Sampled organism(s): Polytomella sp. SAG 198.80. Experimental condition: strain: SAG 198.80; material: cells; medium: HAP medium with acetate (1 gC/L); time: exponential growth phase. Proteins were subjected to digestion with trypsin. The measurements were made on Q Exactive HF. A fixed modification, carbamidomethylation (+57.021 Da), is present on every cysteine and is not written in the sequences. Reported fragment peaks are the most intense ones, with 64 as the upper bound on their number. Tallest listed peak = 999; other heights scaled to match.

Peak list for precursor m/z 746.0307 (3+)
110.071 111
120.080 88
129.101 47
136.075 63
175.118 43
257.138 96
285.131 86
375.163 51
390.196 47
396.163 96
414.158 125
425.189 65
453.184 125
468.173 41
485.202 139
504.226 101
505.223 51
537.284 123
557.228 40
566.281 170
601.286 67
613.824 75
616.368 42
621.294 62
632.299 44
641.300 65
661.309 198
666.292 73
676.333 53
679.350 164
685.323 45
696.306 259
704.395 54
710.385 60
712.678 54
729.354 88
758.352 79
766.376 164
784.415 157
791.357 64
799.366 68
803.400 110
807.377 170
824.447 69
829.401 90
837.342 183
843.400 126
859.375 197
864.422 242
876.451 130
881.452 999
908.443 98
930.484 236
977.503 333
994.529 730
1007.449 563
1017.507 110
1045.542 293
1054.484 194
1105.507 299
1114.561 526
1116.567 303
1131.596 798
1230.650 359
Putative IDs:
1. HFEAPNYFVHLGNLRPNPN, confident
Elemental formula: C103H146N30O27
Theoretical neutral mass: 2235.0974 Da
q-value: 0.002
Neutral mass: 2235.070 Da
Cleavage: one end was not made by the enzyme
Order not fixed by the main ion series: H1-F2, E3-A4, P5-N6, L14-N19
Fragment matches: 110.071 = immonium H; 120.080 = immonium F; 136.075 = immonium Y; 257.138 = a2; 285.131 = b2; 375.163 = PNY internal; 396.163 = b3-18; 485.202 = b4; 696.306 = b6; 710.385 = y6; 758.352 = PNYFVH internal; 824.447 = y7; 859.375 = b7; 864.422 = y8-17; 876.451 = y15^2; 881.452 = y8; 977.503 = y9-17; 994.529 = y9; 1105.507 = b9; 1114.561 = y10-17; 1131.596 = y10; 1230.650 = y11